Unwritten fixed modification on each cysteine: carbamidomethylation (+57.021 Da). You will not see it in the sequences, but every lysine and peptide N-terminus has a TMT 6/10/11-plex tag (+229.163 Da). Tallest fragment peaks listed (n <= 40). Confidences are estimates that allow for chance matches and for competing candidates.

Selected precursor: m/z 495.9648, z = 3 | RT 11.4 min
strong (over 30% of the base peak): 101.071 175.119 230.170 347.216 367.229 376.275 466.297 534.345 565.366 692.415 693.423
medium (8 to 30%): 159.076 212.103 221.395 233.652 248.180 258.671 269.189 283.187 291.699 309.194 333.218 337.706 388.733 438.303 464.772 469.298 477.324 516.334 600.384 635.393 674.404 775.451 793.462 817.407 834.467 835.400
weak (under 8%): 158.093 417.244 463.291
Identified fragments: 101.071 = Q immonium | 159.076 = internal-TG | 230.170 = whole tag | 233.652 = b2++ | 258.671 = y3-H2O++ | 283.187 = b3++ | 309.194 = y4-H2O++ | 337.706 = y5-H2O++ | 347.216 = b4++ | 367.229 = b1 | 376.275 = y1 | 388.733 = b5-H2O++ | 417.244 = b6-H2O++ | 438.303 = a2 | 466.297 = b2 | 477.324 = y2 | 516.334 = y3-H2O | 534.345 = y3 | 565.366 = b3 | 635.393 = y4 | 674.404 = y5-H2O | 692.415 = y5 | 693.423 = b4 | 775.451 = y6-H2O | 793.462 = y6 | 834.467 = b6-NH3
Proposed sequence: HVVQTGTGTK
Match confidence: 99%
Mods: only the fixed ones
Chemical formula: C59[13C]8H114N16[15N]2O19
Error: +0.6 ppm
Backbone bonds with an ion: 9 of 9
Source protein: Penicillin-binding protein 1A (DQK91_03505, A0A6P1ZJ69)
Protein positions: 689-698
Species: Oceanidesulfovibrio marinus
Neutral mass: 1484.873 Da
Stretches of unproven order: none

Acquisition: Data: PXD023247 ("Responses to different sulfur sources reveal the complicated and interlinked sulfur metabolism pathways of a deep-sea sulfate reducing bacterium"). The specimen is from Oceanidesulfovibrio marinus. The sample: run type: fraction series; strain: CS1; material: cells. Digestion was done with trypsin. Mass spectrometer Q Exactive Plus, fragmentation HCD.